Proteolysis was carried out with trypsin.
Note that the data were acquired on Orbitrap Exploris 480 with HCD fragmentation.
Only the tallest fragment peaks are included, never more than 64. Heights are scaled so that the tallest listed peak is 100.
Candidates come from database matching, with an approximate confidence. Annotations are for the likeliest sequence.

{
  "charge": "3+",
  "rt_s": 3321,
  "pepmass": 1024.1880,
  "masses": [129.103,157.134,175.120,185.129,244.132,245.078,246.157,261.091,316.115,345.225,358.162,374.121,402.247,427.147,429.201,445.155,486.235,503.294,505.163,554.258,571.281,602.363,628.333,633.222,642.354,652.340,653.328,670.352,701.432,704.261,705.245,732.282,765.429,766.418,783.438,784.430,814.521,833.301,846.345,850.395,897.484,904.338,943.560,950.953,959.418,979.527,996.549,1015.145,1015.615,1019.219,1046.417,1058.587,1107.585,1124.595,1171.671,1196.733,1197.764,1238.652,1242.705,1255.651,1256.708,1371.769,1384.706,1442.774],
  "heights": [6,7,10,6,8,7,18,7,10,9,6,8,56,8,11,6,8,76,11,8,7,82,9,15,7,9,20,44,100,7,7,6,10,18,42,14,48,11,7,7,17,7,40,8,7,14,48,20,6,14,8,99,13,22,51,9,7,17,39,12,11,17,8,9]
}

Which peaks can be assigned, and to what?
mz,ion
175.12,y1 +R
246.16,y2 +A
345.23,y3 +V
402.25,y4 +G
503.29,y5 +T
602.36,y6 +V
701.43,y7 +V
814.52,y8 +I
943.56,y9 +E
1058.59,y10 +D
1171.67,y11 +L
1242.71,y12 +A
185.13,b2 +AI
571.28,b6
670.35,b7 +V
783.44,b8 +I
897.48,b9 +N
996.55,b10 +V
1255.65,b12 +QM
554.26,b6-NH3
652.34,b7-H2O
653.33,b7-NH3
765.43,b8-H2O
766.42,b8-NH3
979.53,b10-NH3
1107.59,b11-NH3
157.13,a2
642.35,a7
245.08,internal ED
261.09,internal ME
316.12,internal EDA
358.16,internal LDE
374.12,internal EED
429.20,internal EALD
445.16,internal EEDA
505.16,internal MEED

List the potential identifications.
AIGTNNVINVQMEEDAEALDEIVVTGVAR
Assignment confidence: 99%

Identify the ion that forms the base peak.
m/z 701.432 = y7; the last 7 residues (VVTGVAR), charge 1+.

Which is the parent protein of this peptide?
TonB-dependent receptor plug (Celly_2141, F0REY7, Cellulophaga lytica), residues 84 to 112.

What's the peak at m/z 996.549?
Peak m/z 996.549 -> b10: the first 10 residues (AIGTNNVINV), charge 1+.

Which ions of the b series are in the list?
b2, b6, b7, b8, b9, b10 and b12.